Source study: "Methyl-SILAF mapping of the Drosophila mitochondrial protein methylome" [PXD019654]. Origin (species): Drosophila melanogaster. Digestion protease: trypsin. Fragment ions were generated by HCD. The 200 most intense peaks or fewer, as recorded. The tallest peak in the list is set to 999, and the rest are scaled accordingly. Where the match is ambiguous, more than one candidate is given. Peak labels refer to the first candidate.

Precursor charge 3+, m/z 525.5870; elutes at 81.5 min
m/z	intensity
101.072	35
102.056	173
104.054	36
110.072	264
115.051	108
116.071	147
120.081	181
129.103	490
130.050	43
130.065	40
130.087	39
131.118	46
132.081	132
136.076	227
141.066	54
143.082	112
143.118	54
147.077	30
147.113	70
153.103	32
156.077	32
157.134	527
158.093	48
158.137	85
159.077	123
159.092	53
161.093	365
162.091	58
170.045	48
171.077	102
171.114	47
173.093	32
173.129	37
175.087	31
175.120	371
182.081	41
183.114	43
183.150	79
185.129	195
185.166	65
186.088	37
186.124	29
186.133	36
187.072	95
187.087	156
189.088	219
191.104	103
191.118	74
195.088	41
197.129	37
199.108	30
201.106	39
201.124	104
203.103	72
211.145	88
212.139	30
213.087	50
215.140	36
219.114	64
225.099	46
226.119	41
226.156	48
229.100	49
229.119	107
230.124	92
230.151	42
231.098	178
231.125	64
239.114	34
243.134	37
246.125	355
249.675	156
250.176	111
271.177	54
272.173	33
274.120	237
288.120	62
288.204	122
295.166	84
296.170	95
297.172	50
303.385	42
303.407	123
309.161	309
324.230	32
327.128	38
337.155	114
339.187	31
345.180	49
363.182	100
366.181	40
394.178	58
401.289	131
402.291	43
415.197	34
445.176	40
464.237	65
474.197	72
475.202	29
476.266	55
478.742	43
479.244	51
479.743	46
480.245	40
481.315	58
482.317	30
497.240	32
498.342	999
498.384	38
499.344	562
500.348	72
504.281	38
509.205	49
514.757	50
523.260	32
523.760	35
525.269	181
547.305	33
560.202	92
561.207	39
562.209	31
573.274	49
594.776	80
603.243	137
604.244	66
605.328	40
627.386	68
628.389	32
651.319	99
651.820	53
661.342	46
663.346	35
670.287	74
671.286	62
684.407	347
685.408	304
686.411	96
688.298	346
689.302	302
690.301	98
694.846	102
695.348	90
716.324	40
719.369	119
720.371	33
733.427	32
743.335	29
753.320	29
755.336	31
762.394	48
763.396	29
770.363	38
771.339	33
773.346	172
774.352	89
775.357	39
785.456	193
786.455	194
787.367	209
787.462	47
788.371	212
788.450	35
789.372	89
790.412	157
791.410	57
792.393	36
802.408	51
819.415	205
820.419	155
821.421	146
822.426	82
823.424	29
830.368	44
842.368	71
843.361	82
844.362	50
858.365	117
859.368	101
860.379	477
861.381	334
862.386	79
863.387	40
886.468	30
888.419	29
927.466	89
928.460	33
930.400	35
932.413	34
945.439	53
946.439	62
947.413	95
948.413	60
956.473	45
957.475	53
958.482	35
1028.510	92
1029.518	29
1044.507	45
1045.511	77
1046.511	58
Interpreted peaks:
- 102.06: immonium E
- 110.07: immonium H
- 158.09: y1-NH3
- 159.09: immonium W
- 175.12: y1
- 246.13: a2
- 274.12: b2
- 464.24: y8(2+)
- 504.28: y4
- 514.76: y9(2+)
- 594.78: y10(2+)
- 605.33: y5
- 651.32: y11(2+)
- 651.82: y11(2+) 13C
- 719.37: y6
- 720.37: y6 13C
- 790.41: y7
- 791.41: y7 13C
- 927.47: y8
- 1028.51: y9
- 1029.52: y9 13C
Candidate sequences:
#1 SWLC(cam)THANTSLER | 0.98
Modifications: carbamidomethylation on C4
Formula: C66H103N21O22S
Calculated mass: 1573.7307 Da
Intensity explained: 13%
Backbone bonds with an ion: 9 of 12
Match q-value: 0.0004
Organism: Drosophila melanogaster
Measured neutral mass: 1573.739 Da
Stretches of unproven order: S1-W2, S10-E12
Probable second peptide in the scan: KPMTDDVTGEPLIR, 3+, precursor 524.61. Ions: b2 226.16, y2 288.20, y3 401.29, y4 498.34, b5 573.27, y5 627.39, y6 684.41, b6 688.30, y7 785.46, b7 787.37, b8 888.42, b9 945.44